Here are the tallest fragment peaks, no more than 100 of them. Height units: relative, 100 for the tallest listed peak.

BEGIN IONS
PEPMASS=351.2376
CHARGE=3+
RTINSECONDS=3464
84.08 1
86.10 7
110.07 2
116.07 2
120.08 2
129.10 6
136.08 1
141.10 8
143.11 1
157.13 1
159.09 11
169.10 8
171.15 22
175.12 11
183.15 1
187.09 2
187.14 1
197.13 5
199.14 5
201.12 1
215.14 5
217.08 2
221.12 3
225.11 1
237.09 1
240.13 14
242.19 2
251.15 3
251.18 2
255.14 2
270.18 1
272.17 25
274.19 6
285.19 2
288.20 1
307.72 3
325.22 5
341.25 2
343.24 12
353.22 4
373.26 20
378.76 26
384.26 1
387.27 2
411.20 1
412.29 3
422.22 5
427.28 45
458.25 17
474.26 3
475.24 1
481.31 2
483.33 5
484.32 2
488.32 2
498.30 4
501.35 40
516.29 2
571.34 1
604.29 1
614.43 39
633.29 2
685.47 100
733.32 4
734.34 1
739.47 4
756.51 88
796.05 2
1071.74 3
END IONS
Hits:
  VVPAALKVVR - 99%
Modifications: none | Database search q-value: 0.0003 | Precursor neutral mass: 1050.691 Da | Residues the ladder does not order: none
Matched peaks: 84.08 immonium K-NH3, 86.10 immonium L/I, 141.10 internal PA-CO, 169.10 internal PA, 171.15 a2, 175.12 y1, 197.13 internal VP, 199.14 b2, 240.13 internal PAA, 242.19 internal LK, 251.18 y4++, 274.19 y2, 285.19 y8+++, 307.72 y5++, 341.25 internal LKV, 343.24 y6++, 353.22 internal PAAL, 373.26 y3, 378.76 y7++, 384.26 internal AALK, 412.29 internal ALKV, 427.28 y8++, 481.31 internal PAALK, 484.32 y4-NH3, 501.35 y4, 614.43 y5, 685.47 y6, 756.51 y7

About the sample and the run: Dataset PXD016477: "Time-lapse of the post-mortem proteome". The sample is from Mus musculus. Dentaries cleaned, crushed, HCl-demineralised; pellet resuspended in ammonium bicarbonate/DTT/urea, trypsin digested; nano-LC C18 120 min gradient on Q Exactive, DDA top-10, label-free spectral counting. The sample: strain: CBB6F1; material: mandible (dentary); genotype: wild type; treatment: post-mortem at 21 °C; time: 24 h post-mortem. Proteins were cut into peptides with trypsin. The spectra were recorded on Q Exactive.